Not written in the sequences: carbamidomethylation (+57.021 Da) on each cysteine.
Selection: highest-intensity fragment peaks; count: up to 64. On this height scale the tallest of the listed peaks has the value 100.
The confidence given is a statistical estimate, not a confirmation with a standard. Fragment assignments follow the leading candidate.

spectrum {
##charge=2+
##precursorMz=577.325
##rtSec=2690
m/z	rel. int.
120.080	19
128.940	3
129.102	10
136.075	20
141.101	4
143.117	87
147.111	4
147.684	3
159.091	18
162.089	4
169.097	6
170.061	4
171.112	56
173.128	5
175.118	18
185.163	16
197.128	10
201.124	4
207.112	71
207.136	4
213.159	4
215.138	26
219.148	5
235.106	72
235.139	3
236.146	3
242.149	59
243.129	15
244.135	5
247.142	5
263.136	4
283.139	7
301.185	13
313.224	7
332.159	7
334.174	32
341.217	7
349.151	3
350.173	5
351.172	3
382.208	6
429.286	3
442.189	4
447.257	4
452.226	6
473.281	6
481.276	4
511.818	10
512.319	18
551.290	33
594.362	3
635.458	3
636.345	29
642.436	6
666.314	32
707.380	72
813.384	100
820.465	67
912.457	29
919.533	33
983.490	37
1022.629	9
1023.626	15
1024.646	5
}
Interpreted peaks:
  175.118 y1
  473.281 y4
  636.345 y5
  707.380 y6
  820.465 y7
  919.533 y8
  235.106 b2
  334.174 b3
  447.257 b4
  207.112 a2
  349.151 int(AYN)
  120.080 imm F
  136.075 imm Y
Call: SFVIAYNAIR (prob. 99%)
Formula: C54H84N14O14
Calculated monoisotopic mass: 1152.6291 Da
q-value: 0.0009
Source protein: ATP synthase mitochondrial F1 complex assembly factor 2 (CELE_Y116A8C.27, Q9U2U3)
Location: 200-209
Precursor neutral mass: 1152.635 Da

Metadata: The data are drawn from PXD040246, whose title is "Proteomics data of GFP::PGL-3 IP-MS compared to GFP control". The sample material stems from Caenorhabditis elegans. Recorded for this sample: material: embryos; treatment: heat stress (26 °C); extract: GFP-Trap immunoprecipitation. Digestion was done with trypsin. MS2 spectra: HCD, acquired on Orbitrap Exploris 480.